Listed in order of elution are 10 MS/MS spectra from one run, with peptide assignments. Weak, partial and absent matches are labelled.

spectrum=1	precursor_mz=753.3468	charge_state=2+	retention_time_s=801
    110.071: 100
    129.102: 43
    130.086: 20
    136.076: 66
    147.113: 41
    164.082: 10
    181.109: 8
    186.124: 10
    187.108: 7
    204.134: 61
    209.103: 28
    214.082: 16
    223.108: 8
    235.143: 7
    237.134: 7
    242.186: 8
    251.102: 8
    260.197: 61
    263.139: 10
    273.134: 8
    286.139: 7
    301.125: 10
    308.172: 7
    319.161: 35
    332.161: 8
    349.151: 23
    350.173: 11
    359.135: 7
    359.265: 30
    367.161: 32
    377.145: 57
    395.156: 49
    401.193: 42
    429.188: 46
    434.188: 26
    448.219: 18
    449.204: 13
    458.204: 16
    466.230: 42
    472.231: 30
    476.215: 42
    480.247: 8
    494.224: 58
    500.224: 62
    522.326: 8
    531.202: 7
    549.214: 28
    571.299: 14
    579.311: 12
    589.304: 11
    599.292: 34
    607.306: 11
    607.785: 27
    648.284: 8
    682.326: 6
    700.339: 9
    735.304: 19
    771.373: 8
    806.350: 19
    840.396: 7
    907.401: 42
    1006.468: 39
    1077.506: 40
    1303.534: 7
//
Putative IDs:
#1 AGYHAVTASVDDN[Deamidated]GK, secure, 99%
Intensity explained: 59%; Organism: Drosophila melanogaster; Residues whose order the peaks leave open: A1-Y3
Labelled peaks:
110.071	Imm-H
129.102	y_1-H2O
130.086	y_1-NH3
136.076	Imm-Y
147.113	y_1
181.109	int HA-CO
186.124	y_2-H2O
187.108	y_2-NH3
204.134	y_2
209.103	int HA
308.172	int HAV
319.161	y_3
401.193	a_4
429.188	b_4
434.188	y_4
472.231	a_5
500.224	b_5
531.202	y_5-H2O
549.214	y_5
571.299	a_6
599.292	b_6
607.785	y_12++
648.284	y_6
682.326	b_7-H2O
700.339	b_7
771.373	b_8
806.350	y_8
840.396	b_9-H2O
907.401	y_9
1006.468	y_10
1077.506	y_11

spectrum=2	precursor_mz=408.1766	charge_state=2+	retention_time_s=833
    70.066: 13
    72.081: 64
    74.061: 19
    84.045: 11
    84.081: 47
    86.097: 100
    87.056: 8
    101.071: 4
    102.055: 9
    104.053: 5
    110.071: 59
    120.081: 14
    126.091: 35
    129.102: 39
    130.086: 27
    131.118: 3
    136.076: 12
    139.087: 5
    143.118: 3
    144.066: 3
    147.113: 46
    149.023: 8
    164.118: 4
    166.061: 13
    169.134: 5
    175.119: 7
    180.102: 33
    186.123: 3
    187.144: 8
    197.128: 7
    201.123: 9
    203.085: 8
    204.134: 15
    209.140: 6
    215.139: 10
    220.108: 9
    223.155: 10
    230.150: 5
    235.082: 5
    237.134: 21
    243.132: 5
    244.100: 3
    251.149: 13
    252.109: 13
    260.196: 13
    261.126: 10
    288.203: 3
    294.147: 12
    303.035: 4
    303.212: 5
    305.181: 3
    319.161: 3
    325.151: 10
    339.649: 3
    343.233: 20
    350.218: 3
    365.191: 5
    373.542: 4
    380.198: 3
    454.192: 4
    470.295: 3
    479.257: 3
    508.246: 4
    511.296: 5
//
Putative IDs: not identified

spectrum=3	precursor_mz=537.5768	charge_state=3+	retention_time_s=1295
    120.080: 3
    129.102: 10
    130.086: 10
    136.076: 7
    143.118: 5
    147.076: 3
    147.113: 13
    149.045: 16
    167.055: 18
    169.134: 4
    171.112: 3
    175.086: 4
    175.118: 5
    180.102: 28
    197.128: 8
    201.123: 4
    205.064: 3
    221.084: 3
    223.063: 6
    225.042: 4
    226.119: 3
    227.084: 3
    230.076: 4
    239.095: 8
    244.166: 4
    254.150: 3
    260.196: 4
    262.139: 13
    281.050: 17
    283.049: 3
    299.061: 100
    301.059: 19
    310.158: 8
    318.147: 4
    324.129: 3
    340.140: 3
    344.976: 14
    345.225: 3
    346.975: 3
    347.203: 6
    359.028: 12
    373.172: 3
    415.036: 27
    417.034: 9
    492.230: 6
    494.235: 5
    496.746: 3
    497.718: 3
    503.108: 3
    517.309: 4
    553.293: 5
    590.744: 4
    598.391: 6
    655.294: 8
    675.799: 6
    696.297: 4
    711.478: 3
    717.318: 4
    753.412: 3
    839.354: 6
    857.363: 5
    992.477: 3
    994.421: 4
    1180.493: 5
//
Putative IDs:
#1 LM[Oxidation]GLGEHW[Oxidation]YTEDK, probable, 90%
Intensity explained: 24%; Organism: Drosophila melanogaster; Residues whose order the peaks leave open: L1-M2, G5-E6, T10-E11
Labelled peaks:
129.102	y_1-H2O
130.086	y_1-NH3
136.076	Imm-Y
147.113	y_1
197.128	b_2-CH4SO
254.150	b_3-CH4SO
262.139	y_2
318.147	b_3
373.172	y_3-H2O
492.230	y_4
497.718	y_7++
553.293	b_6-CH4SO
590.744	y_9++
655.294	y_5
675.799	y_11++
839.354	y_6-H2O
857.363	y_6
994.421	y_7
1180.493	y_9

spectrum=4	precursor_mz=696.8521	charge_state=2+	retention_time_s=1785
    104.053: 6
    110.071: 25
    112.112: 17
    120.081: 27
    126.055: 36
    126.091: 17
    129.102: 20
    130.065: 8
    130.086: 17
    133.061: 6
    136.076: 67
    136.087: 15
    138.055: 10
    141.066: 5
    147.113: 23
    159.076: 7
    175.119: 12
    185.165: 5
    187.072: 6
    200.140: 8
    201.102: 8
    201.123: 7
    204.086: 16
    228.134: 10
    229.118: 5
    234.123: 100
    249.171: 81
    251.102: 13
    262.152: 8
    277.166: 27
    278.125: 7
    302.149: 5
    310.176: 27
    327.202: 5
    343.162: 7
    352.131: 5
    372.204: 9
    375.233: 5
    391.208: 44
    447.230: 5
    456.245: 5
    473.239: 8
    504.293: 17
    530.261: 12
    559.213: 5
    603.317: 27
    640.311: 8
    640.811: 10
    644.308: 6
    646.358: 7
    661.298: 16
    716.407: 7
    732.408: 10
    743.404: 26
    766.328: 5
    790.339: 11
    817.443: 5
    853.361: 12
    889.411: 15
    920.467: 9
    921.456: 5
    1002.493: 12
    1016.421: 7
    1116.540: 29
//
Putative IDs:
#1 [Delta:H(2)C(2)]-IHNIVEMGYYK, probable, 85%
#2 none of these, outside chance, 15%
Intensity explained: 54%; Organism: Drosophila melanogaster; Residues whose order the peaks leave open: I1-H2
Labelled peaks:
104.053	Imm-M
110.071	Imm-H
112.112	a_1
129.102	y_1-H2O
130.086	y_1-NH3
136.076	Imm-Y
147.113	y_1
200.140	int NI-CO
201.123	int VE-CO
228.134	int NI
229.118	int VE
249.171	a_2
277.166	b_2
310.176	y_2
327.202	int NIV
352.131	int MGY
391.208	b_3
456.245	int NIVE
473.239	y_3
504.293	b_4
530.261	y_4
661.298	y_5
732.408	b_6
790.339	y_6
889.411	y_7
920.467	b_8
1002.493	y_8
1116.540	y_9

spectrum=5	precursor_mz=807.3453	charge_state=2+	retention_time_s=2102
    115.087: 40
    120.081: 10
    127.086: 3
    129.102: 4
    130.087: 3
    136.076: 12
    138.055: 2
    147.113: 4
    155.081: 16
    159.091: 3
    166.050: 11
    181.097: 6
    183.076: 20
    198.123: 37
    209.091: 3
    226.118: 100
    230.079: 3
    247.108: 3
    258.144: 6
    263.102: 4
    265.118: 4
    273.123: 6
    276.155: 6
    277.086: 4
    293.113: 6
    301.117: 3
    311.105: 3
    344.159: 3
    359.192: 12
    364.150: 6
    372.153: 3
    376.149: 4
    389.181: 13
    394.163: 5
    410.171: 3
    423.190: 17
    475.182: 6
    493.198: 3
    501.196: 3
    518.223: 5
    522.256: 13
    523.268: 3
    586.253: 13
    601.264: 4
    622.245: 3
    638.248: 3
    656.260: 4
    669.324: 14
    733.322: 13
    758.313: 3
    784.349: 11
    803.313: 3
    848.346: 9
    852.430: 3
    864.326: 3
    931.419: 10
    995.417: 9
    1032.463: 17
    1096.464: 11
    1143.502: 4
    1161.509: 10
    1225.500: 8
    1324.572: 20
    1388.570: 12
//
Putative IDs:
#1 [Delta:H(2)C(2)]-AQYETFDFYM[Oxidation]EK, favoured, 80%
#2 none of these, outside chance, 20%
Labelled peaks:
120.081	Imm-F
129.102	y_1-H2O
130.087	y_1-NH3
136.076	Imm-Y
147.113	y_1
198.123	a_2
209.091	b_2-NH3
226.118	b_2
258.144	y_2-H2O
263.102	int FD
265.118	int YE-CO
276.155	y_2
277.086	int M[Oxidation]E
293.113	int YE
311.105	int YM[Oxidation]
359.192	y_3-CH4SO
364.150	int TFD
372.153	b_3-NH3
376.149	int YET-H2O
389.181	b_3
394.163	int YET
410.171	int FDF
423.190	y_3
501.196	b_4-NH3
518.223	b_4
522.256	y_4-CH4SO
586.253	y_4
601.264	b_5-H2O
669.324	y_5-CH4SO
733.322	y_5
784.349	y_6-CH4SO
848.346	y_6
931.419	y_7-CH4SO
995.417	y_7
1032.463	y_8-CH4SO
1096.464	y_8
1161.509	y_9-CH4SO
1225.500	y_9
1324.572	y_10-CH4SO
1388.570	y_10

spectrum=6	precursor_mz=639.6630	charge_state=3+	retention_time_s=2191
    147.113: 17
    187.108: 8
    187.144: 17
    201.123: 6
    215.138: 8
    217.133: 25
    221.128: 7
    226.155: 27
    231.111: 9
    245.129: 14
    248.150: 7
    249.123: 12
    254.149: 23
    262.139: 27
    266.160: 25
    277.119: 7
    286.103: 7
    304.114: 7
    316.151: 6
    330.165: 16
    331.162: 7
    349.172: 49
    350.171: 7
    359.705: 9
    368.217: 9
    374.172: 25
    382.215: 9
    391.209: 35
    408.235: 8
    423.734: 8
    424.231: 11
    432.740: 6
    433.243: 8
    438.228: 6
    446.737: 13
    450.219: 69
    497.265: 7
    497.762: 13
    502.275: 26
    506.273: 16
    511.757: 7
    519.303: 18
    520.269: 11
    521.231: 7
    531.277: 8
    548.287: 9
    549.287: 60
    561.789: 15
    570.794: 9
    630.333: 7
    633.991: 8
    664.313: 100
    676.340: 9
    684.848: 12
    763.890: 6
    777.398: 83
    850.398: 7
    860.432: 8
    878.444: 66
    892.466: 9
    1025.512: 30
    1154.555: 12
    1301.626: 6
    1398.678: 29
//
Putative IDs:
#1 [Delta:H(2)C(2)]-LNHKPFEFTLDVTSDK, probable, 90%
Intensity explained: 87%; Organism: Drosophila melanogaster; Residues whose order the peaks leave open: L1-N2
Labelled peaks:
147.113	y_1
187.144	int TL-CO
201.123	int VT
215.138	int TL
217.133	int PF-CO
221.128	int FT-CO
226.155	a_2
231.111	int FT-H2O
245.129	int PF
249.123	int FT
254.149	b_2
262.139	y_2
266.160	int HK
277.119	int FE
286.103	int TSD-H2O
304.114	int TSD
316.151	int DVT
330.165	int TLD
331.162	y_3-H2O
349.172	y_3
374.172	int PFE
382.215	b_6++
391.209	b_3
438.228	b_7-NH3++
446.737	b_7++
450.219	y_4
502.275	b_4-NH3
511.757	b_8-NH3++
519.303	b_4
520.269	b_8++
531.277	y_5-H2O
549.287	y_5
561.789	b_9-H2O++
570.794	b_9++
633.991	precursor-NH3+++
664.313	y_6
676.340	b_11-NH3++
684.848	b_11++
763.890	y_13++
777.398	y_7
860.432	y_8-H2O
878.444	y_8
892.466	b_7
1025.512	y_9
1154.555	y_10
1301.626	y_11
1398.678	y_12

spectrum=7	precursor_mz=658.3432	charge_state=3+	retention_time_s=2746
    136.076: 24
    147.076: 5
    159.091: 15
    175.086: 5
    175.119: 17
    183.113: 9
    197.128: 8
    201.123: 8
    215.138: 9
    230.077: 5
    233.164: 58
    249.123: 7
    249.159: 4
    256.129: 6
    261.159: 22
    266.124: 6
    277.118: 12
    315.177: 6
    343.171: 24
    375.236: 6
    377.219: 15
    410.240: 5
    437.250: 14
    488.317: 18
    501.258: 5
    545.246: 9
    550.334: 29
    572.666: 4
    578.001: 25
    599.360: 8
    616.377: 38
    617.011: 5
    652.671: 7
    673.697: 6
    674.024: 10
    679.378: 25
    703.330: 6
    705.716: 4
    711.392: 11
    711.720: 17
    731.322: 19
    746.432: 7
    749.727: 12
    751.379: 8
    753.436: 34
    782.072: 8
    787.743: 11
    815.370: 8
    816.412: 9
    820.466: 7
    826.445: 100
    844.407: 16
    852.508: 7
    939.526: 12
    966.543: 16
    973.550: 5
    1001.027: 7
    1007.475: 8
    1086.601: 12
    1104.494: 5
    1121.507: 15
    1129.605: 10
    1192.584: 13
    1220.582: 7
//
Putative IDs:
#1 RGEW[Oxidation]WLYNVHQLLSR, favoured, 70%
#2 none of these, outside chance, 30%
Labelled peaks:
136.076	Imm-Y
159.091	Imm-W
175.119	y_1
315.177	a_3
343.171	b_3
375.236	y_3
377.219	y_6++
488.317	y_4
545.246	b_4
616.377	y_5
652.671	precursor-NH3+++
703.330	a_5
731.322	b_5
753.436	y_6
816.412	a_6
844.407	b_6
852.508	y_7
966.543	y_8
1007.475	b_7
1104.494	b_8-NH3
1121.507	b_8
1129.605	y_9
1192.584	a_9
1220.582	b_9

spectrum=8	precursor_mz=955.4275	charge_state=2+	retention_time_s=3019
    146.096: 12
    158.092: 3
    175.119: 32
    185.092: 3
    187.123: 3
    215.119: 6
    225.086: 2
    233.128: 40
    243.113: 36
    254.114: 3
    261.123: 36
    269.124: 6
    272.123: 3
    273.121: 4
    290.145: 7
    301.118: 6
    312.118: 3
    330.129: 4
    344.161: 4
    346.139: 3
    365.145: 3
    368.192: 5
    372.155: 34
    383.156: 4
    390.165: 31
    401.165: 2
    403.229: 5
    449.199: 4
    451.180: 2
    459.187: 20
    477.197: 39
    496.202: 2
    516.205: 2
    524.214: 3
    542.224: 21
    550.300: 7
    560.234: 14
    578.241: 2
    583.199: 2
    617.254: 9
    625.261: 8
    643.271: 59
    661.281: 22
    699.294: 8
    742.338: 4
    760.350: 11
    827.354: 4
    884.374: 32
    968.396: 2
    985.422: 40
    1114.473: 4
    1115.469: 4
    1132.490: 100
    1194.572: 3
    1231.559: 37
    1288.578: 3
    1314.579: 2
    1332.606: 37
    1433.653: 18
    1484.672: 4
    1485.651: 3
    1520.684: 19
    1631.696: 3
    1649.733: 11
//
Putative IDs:
#1 [+26.0157]-FSESTTVFTGQC[+45.9877]FIDR, uncertain, 40%
#2 none of these, uncertain, 60%
Labelled peaks:
146.096	a_1
158.092	y_1-NH3
175.119	y_1
233.128	a_2
243.113	b_2-H2O
261.123	b_2
273.121	y_2-NH3
290.145	y_2
372.155	b_3-H2O
390.165	b_3
403.229	y_3
449.199	a_4
459.187	b_4-H2O
477.197	b_4
550.300	y_4
560.234	b_5-H2O
578.241	b_5
661.281	b_6-H2O
699.294	y_5
760.350	b_7-H2O
827.354	y_6
884.374	y_7
968.396	y_8-NH3
985.422	y_8
1114.473	y_9-H2O
1115.469	y_9-NH3
1132.490	y_9
1231.559	y_10
1332.606	y_11
1433.653	y_12
1520.684	y_13
1649.733	y_14

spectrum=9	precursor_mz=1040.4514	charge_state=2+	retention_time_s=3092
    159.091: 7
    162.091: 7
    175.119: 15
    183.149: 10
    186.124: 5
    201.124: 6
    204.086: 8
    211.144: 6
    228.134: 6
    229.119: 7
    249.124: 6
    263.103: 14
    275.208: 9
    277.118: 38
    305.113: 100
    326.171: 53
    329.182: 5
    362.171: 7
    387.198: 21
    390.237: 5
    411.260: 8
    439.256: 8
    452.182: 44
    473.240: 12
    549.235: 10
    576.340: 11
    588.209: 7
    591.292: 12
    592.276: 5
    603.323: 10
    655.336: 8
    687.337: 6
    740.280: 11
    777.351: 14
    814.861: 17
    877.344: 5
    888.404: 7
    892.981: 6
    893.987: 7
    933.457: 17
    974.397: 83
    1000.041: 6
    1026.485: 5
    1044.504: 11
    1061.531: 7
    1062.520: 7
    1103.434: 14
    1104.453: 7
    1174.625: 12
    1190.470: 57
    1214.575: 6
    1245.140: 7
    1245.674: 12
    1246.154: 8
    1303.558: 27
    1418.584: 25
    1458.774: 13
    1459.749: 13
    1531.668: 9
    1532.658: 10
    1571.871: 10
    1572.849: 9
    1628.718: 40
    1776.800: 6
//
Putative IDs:
#1 [+26.0157]-YDFPLDISEPHC[+45.9877]GFPDR, uncertain, 40%
#2 none of these, uncertain, 60%
Labelled peaks:
162.091	a_1
175.119	y_1
183.149	int PL-CO
201.124	int IS
211.144	int PL
229.119	int LD
263.103	int DF
277.118	a_2
305.113	b_2
326.171	int PLD
387.198	y_3
439.256	int PLDI
452.182	b_3
473.240	int DFPL
549.235	b_4
588.209	int PHC[+45.9877]GF
591.292	y_5
740.280	y_6
777.351	b_6
814.861	y_14++
877.344	y_7
888.404	y_15++
974.397	y_8
1103.434	y_9
1190.470	y_10
1303.558	y_11
1418.584	y_12
1531.668	y_13
1532.658	y_13 M+1
1628.718	y_14

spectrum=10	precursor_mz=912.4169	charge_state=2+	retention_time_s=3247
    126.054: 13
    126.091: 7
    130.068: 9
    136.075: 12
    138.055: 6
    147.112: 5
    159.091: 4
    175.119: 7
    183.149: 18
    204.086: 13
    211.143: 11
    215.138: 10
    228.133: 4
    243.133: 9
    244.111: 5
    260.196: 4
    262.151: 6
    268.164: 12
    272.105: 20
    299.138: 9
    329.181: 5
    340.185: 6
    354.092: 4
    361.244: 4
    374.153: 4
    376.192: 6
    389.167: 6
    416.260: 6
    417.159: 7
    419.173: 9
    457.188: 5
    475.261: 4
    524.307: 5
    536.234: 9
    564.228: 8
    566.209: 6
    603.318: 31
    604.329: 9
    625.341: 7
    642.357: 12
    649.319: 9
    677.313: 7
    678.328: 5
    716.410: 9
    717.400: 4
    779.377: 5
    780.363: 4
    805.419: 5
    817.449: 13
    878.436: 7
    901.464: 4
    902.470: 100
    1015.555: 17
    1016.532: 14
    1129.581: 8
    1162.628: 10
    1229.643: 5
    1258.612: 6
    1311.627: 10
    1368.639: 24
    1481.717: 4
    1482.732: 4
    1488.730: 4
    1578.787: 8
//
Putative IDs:
#1 [Delta:H(2)C(2)]-MNFM[Oxidation]EIDEFTYTLK, favoured, 70%
#2 none of these, outside chance, 30%
Labelled peaks:
130.068	a_1
136.075	Imm-Y
147.112	y_1
244.111	a_2
260.196	y_2
272.105	b_2
361.244	y_3
419.173	b_3
524.307	y_4
566.209	b_4
901.464	y_7
1129.581	y_9
1258.612	y_10
1488.730	y_12-CH4SO

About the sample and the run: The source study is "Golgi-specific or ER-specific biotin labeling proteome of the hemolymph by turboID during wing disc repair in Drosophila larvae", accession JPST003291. The biological material was derived from Drosophila melanogaster. Sample conditions: material: larval hemolymph; genotype: fat body Mgat2-V5-TurboID (Golgi-targeted); treatment: wing disc ablation. Protein digestion was performed with trypsin. Instrument used: Q Exactive. Fragmentation used: HCD.